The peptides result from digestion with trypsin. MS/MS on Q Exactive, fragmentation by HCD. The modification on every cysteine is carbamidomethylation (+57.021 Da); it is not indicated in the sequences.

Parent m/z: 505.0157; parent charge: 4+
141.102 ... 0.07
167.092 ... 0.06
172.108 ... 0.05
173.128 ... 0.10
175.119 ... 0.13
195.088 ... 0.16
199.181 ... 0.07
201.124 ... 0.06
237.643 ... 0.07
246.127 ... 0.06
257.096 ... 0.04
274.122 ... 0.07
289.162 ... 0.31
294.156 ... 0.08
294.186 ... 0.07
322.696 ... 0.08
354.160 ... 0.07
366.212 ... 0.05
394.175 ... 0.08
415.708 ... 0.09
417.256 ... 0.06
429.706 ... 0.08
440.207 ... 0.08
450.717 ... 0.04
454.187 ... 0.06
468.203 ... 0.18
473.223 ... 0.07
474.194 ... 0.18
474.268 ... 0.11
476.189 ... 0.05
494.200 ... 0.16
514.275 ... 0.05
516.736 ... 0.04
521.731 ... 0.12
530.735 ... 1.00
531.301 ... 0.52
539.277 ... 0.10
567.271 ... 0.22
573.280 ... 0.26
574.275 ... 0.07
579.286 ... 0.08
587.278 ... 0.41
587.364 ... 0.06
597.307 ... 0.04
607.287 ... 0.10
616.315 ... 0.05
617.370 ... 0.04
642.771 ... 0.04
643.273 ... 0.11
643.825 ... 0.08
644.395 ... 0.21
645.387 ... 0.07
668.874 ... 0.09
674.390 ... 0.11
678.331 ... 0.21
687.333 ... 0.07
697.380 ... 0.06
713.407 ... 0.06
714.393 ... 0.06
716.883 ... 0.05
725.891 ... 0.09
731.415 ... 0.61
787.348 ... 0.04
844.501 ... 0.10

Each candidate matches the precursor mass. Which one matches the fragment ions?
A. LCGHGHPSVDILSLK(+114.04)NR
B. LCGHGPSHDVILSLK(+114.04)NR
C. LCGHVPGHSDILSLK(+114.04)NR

Best fit: C
Match counts for b and y ions: 16 for A, 15 for B and 18 for C.

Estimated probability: 0.99
Annotation: internal GH-CO at 167.09 | internal LS-CO at 173.13 | y1+ at 175.12 | internal GH at 195.09 | internal LS at 201.12 | a2+ at 246.13 | b2+ at 274.12 | y2+ at 289.16 | internal GHV at 294.16 | y4++ at 322.70 | b10+++ at 354.16 | y5++ at 366.21 | b8++ at 429.71 | a4+ at 440.21 | internal CGHV at 454.19 | b4+ at 468.20 | b9++ at 473.22 | internal PGHSD at 494.20 | y3-NH3+ at 514.28 | b10-H2O++ at 521.73 | b10++ at 530.74 | y3+ at 531.30 | a5+ at 539.28 | b5+ at 567.27 | b11++ at 587.28 | internal PGHSDI at 607.29 | b12++ at 643.83 | b13-H2O++ at 678.33 | b13++ at 687.33 | y5-H2O+ at 713.41 | y5-NH3+ at 714.39 | y12-H2O++ at 716.88 | y12++ at 725.89 | y5+ at 731.42 | y6+ at 844.50